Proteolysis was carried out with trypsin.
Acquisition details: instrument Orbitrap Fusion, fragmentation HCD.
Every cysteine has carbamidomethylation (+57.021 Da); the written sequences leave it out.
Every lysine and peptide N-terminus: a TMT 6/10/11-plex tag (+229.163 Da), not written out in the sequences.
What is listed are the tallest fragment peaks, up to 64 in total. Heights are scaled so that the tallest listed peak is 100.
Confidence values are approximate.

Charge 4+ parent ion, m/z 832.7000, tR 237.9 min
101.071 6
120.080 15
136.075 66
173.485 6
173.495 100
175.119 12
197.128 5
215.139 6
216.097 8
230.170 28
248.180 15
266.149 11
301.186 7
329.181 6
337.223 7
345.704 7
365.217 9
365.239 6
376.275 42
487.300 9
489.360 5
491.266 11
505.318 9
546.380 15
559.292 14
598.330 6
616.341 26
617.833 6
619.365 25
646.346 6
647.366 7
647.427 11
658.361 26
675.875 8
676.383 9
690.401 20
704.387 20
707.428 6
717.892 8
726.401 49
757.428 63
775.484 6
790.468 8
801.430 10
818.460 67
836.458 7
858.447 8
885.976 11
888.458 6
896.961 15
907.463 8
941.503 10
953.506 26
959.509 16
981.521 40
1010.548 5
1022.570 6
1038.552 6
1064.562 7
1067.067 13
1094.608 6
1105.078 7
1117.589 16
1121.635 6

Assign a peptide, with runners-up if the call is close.
FLEAQYLTGGLIEPDTPGRVPLDEALQR
Assignment confidence: very strong
Alternatives: none in contention

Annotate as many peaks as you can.
175.119 y1 | 487.300 y4 | 616.341 y5 | 941.503 y8 | 675.875 y12^2+ | 726.401 y13^2+ | 896.961 y16^2+ | 953.506 y17^2+ | 1038.552 y19^2+ | 1067.067 y20^2+ | 1117.589 y21^2+ | 619.365 b3 | 690.401 b4 | 818.460 b5 | 981.521 b6 | 1094.608 b7 | 598.330 y5-18 | 1022.570 y9-18 | 717.892 y13-17^2+ | 801.430 b5-17 | 790.468 a5 | 197.128 int. VP | 215.139 int. LT | 216.097 int. TGG | 329.181 int. LTGG | 101.071 imm Q | 120.080 imm F | 136.075 imm Y | 230.170 whole tag | 676.383 y12^2+ iso1

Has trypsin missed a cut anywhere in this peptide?
Uncut after R19; total 1.

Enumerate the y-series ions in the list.
y1, y4, y5, y8, y12, y13, y16, y17, y19, y20 and y21.

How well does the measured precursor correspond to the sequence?
The calculated m/z equals 832.7001; accordingly, the error equals -0.1 ppm.

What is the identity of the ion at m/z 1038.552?
The peak at m/z 1038.552 is the ion y19^2+, which here means the last 19 residues (GLIEPDTPGRVPLDEALQR), charge 2+.